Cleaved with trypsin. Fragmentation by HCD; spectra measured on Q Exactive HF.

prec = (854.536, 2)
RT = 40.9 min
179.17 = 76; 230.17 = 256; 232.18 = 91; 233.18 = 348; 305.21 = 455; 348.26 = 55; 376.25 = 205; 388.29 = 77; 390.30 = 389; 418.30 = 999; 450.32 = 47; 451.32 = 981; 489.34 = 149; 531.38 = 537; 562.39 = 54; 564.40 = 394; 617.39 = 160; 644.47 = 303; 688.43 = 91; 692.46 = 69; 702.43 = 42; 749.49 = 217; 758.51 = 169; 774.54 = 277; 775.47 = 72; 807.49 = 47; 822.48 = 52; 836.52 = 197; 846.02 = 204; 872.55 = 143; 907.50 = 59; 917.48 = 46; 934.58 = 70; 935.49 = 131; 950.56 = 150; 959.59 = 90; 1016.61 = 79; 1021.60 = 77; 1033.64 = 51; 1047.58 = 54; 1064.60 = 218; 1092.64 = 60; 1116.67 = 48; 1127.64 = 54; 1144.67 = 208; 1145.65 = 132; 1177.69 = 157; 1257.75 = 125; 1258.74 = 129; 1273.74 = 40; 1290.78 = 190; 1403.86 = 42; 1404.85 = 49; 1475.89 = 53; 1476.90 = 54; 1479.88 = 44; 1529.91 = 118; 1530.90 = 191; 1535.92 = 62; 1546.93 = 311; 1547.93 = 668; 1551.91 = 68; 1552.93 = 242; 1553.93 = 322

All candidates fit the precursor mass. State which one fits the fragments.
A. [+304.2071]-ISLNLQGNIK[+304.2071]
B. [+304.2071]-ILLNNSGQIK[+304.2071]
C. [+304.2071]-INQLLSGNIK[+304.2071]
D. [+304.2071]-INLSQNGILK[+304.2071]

B. Per candidate, the matched b and y ions number 6 for A, 18 for B, 6 for C and 6 for D.

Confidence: confident, 99%
Fragment assignments: b1 418.30, y1 451.32, b2 531.38, whole tag 305.21, y2 564.40, a1 390.30, b3 644.47, y7 1064.60, y4 749.49, b8 1144.67, p-NH3²⁺ 846.02, y5 836.52, y9 1290.78, b4 758.51, y8 1177.69, y6 950.56, b5 872.55, b9 1257.75, b6 959.59, b7 1016.61, y3 692.46, b8-NH3 1127.64, y7-NH3 1047.58, a8 1116.67, y9-NH3 1273.74